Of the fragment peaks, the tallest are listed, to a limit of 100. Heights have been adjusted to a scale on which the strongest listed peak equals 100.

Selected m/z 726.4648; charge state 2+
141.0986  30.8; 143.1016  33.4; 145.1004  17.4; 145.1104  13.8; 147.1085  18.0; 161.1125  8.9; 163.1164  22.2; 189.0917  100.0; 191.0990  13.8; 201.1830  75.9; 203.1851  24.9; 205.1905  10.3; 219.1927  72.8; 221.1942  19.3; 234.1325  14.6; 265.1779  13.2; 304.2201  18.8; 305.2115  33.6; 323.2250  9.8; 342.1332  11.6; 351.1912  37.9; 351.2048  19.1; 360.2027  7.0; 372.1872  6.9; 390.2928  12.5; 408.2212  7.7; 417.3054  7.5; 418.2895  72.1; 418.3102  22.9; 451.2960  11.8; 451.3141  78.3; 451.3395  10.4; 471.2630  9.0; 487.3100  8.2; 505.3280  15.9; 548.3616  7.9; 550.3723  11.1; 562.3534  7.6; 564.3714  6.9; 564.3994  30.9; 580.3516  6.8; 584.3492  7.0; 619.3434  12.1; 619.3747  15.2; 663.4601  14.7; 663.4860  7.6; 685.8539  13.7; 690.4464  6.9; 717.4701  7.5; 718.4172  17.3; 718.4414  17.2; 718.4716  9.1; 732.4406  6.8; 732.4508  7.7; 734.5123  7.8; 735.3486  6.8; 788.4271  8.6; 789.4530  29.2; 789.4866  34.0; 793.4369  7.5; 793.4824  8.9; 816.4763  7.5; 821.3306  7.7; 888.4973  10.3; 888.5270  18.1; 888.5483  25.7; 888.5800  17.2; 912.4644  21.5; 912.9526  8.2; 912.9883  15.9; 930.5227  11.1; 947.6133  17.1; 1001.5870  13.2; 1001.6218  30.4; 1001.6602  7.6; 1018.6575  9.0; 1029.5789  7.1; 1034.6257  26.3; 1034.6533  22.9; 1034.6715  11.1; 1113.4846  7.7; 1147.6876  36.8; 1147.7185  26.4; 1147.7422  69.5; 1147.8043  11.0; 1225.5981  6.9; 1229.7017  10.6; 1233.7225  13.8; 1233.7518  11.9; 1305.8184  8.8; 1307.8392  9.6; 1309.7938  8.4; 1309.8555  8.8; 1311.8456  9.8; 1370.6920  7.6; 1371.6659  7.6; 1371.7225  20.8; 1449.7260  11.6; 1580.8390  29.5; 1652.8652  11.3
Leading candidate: (itraq8)-LSGGVAVIK(itraq8)
Match probability: 0.50
Runners-up: (itraq8)-LSGGVAVLK(itraq8), probability 0.50
Leucine and isoleucine cannot be told apart here.
Neutral mass: 1450.915 Da
Fragment annotation for the first candidate: y1 451.31, y2 564.40, y3 663.46, y4 734.51, y7 947.61, y8 1034.65, b1 418.29, b2 505.33, b3 562.35, b4 619.37, b5 718.44, b6 789.49, b7 888.55, b8 1001.62, b2-H2O 487.31, a5 690.45, parent-H2O 2+ 717.47, whole tag 305.21

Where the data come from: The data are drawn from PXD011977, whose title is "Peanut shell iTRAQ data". The material is from Arachis hypogaea. The sample: run type: fraction series; material: shell; extract: high-pH reversed-phase peptide fraction; itraq channels: mixed treatment conditions. Digestion of the proteins employed trypsin. Which instrument? TripleTOF 5600.